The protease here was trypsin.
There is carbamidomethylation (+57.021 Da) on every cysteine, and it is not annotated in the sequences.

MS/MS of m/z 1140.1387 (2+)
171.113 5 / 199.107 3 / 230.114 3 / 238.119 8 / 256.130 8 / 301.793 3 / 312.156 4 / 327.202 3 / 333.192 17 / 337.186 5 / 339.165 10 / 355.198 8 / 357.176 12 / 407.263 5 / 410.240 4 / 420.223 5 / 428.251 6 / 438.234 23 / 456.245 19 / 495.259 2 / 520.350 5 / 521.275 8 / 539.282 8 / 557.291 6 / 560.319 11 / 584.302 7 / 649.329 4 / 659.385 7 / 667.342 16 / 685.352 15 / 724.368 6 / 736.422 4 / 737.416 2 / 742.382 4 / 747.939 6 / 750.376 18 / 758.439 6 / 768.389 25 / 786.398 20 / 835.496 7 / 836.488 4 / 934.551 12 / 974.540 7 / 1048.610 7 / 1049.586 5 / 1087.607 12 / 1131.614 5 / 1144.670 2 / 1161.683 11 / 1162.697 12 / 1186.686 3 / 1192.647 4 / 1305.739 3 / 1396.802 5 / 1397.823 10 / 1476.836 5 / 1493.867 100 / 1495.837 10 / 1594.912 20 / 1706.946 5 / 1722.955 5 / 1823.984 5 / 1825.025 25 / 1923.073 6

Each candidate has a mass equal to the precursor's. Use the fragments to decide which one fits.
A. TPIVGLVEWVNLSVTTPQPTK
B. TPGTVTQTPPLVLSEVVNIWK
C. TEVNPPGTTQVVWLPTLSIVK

TPGTVTQTPPLVLSEVVNIWK (B). Per candidate, the matched b and y ions number 1 for A, 20 for B and 0 for C.

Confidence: secure, 99%
Peak labels: 1493.867 (y13+); 768.389 (b8-H2O+); 438.234 (b5-H2O+); 1594.912 (y14+); 786.398 (b8+); 456.245 (b5+); 333.192 (y2+); 667.342 (b7-H2O+); 685.352 (b7+); 1087.607 (y9+); 357.176 (b4+); 560.319 (y4+); 339.165 (b4-H2O+); 539.282 (b6-H2O+); 238.119 (b3-H2O+); 355.198 (int PGTV); 256.130 (b3+); 659.385 (y5+); 584.302 (int PGTVTQ); 974.540 (y8+); 557.291 (b6+); 1923.073 (y17+); 428.251 (a5+); 407.263 (int PPLV); 520.350 (int PPLVL); 1396.802 (y12+); 171.113 (a2+); 1476.836 (y13-NH3+); 1131.614 (parent-NH3++); 1722.955 (y15+); 1192.647 (b12+); 327.202 (int VNI); 230.114 (int TQ); 199.107 (b2+); 1305.739 (b13+); 1186.686 (y10+)